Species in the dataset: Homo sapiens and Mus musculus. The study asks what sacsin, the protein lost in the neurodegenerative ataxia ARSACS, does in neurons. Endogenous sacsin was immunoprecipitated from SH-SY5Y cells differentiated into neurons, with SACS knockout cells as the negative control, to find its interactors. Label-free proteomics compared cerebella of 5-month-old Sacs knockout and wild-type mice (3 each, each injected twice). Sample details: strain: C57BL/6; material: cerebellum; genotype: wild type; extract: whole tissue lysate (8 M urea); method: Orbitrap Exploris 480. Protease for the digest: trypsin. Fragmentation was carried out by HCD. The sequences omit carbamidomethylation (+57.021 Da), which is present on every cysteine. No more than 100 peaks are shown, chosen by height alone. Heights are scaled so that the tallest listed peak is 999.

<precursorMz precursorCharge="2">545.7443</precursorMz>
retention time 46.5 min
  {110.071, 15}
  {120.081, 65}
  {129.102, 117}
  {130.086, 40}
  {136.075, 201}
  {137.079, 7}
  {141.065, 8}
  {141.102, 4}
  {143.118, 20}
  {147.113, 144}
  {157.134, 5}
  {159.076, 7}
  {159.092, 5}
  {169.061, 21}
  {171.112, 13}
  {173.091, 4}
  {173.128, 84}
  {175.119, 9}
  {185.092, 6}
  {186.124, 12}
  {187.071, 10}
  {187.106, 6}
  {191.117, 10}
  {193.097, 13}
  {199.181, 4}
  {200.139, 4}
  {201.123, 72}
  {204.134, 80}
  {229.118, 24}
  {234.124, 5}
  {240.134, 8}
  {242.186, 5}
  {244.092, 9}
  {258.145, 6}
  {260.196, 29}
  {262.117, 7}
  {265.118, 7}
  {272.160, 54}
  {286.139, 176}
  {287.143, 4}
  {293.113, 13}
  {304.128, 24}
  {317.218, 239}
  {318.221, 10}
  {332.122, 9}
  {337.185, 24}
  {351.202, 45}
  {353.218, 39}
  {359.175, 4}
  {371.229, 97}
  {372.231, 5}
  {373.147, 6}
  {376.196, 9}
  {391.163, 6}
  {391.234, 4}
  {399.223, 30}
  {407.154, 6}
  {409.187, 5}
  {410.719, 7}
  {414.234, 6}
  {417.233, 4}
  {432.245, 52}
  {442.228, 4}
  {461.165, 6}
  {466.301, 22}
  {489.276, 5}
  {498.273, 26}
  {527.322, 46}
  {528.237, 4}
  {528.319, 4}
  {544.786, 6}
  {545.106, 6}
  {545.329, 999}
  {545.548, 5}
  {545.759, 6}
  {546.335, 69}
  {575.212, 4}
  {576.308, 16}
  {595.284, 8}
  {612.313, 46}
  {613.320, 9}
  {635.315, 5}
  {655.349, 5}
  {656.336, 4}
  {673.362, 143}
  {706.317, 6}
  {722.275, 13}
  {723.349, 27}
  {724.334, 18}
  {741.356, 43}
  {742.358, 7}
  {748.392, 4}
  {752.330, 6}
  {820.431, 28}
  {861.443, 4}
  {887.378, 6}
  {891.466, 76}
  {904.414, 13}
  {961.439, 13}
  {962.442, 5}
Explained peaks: {"147.113": "y1+ +K", "204.134": "y2+ +G", "351.202": "y3+ +F", "498.273": "y4+ +F", "612.313": "y5+ +N", "741.356": "y6+ +E", "904.414": "y7+ +Y", "961.439": "y8+ +G", "187.071": "b2+ +EG", "129.102": "y1-H2O+", "130.086": "y1-NH3+", "186.124": "y2-H2O+", "187.106": "y2-NH3+", "595.284": "y5-NH3+", "723.349": "y6-H2O+", "724.334": "y6-NH3+", "169.061": "b2-H2O+", "332.122": "b3-H2O+", "461.165": "b4-H2O+", "575.212": "b5-H2O+", "722.275": "b6-H2O+", "159.076": "a2+", "373.147": "int(ENF-H2O)", "391.163": "int(ENF)", "407.154": "int(YEN)", "409.187": "int(NFF)", "120.081": "F immonium", "136.075": "Y immonium", "137.079": "Y immonium isotope", "613.320": "y5+ isotope", "742.358": "y6+ isotope", "962.442": "y8+ isotope"}
Ranked matches:
- EGYENFFGK: 0.99
Formula: C51H67N11O16; Theoretical neutral mass: 1089.4767 Da; Mass error: -2.5 ppm; Cleavages seen: 8 of 8; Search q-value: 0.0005; Neutral mass: 1089.474 Da